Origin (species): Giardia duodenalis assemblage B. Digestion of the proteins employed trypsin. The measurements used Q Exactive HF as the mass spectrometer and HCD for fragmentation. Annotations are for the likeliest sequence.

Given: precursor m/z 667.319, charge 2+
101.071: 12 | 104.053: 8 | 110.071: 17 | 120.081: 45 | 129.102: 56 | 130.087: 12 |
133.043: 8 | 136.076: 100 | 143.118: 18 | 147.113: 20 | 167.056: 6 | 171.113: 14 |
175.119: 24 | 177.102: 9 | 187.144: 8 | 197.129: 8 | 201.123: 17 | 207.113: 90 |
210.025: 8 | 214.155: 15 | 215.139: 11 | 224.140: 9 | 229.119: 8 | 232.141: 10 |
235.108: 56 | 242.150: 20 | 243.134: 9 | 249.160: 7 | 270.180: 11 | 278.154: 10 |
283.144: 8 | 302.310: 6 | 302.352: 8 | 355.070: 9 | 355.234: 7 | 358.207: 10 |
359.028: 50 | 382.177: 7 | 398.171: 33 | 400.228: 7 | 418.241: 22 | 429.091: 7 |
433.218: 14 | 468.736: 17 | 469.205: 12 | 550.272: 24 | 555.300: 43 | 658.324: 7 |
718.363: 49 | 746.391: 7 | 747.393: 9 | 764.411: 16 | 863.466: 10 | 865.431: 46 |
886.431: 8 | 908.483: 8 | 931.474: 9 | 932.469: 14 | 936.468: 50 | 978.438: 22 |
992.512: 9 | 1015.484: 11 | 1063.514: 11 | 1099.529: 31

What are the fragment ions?
ion	m/z
y1 +R	175.119
y2 +G	232.141
y4 +SV	418.241
y5 +H	555.300
y5(2+)	278.154
y6 +Y	718.363
y7 +F	865.431
y7(2+)	433.218
y8 +A	936.468
y8(2+)	468.736
y9 +Y	1099.529
y9(2+)	550.272
b2 +SF	235.108
b3 +Y	398.171
b4 +A	469.205
y4-H2O	400.228
a2	207.113
int FYA	382.177
imm H	110.071
imm F	120.081
imm Y	136.076

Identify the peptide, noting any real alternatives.
SFYAFYHSVGR (prob. 99%)

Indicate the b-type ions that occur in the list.
b2, b3 and b4.